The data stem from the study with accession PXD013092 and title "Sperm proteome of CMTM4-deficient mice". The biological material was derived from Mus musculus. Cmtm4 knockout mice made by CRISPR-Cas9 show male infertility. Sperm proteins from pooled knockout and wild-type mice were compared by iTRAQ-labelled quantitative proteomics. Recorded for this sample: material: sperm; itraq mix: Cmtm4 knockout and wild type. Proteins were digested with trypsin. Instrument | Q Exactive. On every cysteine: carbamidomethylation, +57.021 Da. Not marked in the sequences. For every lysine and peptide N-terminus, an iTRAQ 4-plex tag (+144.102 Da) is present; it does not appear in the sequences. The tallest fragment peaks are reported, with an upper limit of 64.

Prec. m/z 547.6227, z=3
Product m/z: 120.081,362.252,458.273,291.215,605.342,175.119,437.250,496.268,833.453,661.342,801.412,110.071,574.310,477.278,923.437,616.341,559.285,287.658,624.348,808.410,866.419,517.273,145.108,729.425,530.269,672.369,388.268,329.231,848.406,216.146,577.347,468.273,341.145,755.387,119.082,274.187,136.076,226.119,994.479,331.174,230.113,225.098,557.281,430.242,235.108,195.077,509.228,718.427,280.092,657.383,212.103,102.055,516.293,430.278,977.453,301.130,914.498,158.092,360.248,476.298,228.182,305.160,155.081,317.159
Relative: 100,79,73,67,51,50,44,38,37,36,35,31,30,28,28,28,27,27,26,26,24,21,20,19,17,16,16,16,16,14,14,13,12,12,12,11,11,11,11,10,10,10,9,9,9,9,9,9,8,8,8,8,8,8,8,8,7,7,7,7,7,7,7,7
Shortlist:
#1 ALEFLDFSHYVR, 0.99
Modified residues: only the fixed ones
Error: -1.1 ppm
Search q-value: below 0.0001
From protein: Androglobin (Adgb, G3UZ78)
Protein positions: 1523-1534
Taxon: Mus musculus
Measured neutral mass: 1639.846 Da
Fragment assignments: 120.081: F immonium, 458.273: b3, 605.342: b4, 175.119: y1, 437.250: y3, 833.453: b6, 661.342: y5, 110.071: H immonium, 574.310: y4, 923.437: y7, 287.658: y4++, 808.410: y6, 145.108: tag ion, 329.231: b2, 216.146: b1, 577.347: a4, 274.187: y2, 136.076: Y immonium, 331.174: y5++, 225.098: internal SH, 557.281: y4-NH3, 235.108: internal FS, 718.427: b5, 102.055: E immonium, 430.278: a3, 301.130: internal HY, 158.092: y1-NH3